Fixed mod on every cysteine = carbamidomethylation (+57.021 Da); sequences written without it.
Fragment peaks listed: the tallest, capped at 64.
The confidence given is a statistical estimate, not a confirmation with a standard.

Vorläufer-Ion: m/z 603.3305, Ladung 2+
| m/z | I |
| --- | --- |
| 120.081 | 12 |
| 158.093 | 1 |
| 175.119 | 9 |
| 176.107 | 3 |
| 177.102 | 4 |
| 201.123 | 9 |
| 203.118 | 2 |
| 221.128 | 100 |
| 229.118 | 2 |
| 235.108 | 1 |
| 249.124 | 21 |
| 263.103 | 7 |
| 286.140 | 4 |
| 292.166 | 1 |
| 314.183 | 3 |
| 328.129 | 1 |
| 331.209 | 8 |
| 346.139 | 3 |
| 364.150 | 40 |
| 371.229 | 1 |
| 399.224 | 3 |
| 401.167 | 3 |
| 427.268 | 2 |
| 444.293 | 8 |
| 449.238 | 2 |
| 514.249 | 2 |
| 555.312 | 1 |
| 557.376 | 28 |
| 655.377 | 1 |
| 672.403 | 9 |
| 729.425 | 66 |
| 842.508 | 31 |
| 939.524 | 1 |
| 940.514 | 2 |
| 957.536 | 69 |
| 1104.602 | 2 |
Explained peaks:
175.119  y1+ +R
331.209  y3+ +GV
444.293  y4+ +I
557.376  y5+ +I
672.403  y6+ +D
729.425  y7+ +G
842.508  y8+ +I
957.536  y9+ +D
1104.602  y10+ +F
249.124  b2+ +TF
364.150  b3+ +D
158.093  y1-NH3+
314.183  y3-NH3+
427.268  y4-NH3+
655.377  y6-NH3+
939.524  y9-H2O+
940.514  y9-NH3+
346.139  b3-H2O+
221.128  a2+
201.123  internal DI-CO
229.118  internal DI
235.108  internal FD-CO
263.103  internal FD
286.140  internal DIG
399.224  internal IGDI
401.167  internal DIGD
120.081  imm(F)
Call: TFDIGDIIGVR
Estimated probability: 99%
Runners-up: n/a
Mods: none
Calculated monoisotopic mass: 1204.6452 Da
Species: Dehalobacter restrictus

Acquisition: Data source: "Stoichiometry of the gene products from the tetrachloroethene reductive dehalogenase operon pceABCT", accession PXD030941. organism=Dehalobacter restrictus. Proteolytic enzyme: trypsin. Setup: Orbitrap Exploris 480, HCD.